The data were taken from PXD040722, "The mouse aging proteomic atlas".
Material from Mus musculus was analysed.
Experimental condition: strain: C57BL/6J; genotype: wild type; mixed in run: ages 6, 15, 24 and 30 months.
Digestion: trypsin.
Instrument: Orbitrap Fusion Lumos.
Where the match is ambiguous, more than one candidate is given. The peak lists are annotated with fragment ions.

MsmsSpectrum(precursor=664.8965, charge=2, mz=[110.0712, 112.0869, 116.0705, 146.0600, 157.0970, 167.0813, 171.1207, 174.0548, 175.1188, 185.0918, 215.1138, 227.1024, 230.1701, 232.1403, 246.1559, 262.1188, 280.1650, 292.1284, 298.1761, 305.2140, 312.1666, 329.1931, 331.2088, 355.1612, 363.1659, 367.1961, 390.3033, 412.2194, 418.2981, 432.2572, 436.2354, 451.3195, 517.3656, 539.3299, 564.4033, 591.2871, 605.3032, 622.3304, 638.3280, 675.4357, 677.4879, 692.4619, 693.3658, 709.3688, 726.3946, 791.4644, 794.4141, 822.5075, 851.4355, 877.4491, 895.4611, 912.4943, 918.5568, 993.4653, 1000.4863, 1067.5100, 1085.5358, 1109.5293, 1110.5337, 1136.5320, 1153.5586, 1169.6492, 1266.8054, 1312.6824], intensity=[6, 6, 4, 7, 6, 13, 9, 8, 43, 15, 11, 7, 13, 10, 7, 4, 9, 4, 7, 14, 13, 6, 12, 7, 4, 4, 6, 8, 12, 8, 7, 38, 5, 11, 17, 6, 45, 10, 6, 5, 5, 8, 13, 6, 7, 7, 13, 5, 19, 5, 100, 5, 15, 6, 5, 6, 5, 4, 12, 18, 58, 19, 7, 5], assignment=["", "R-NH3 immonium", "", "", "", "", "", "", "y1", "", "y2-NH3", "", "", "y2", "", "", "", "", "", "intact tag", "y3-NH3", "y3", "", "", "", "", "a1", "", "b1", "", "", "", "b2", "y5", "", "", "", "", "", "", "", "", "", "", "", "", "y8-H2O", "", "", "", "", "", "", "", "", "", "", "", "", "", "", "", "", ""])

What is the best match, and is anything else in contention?
- (+304.21)-IVSGEPLPGR: confident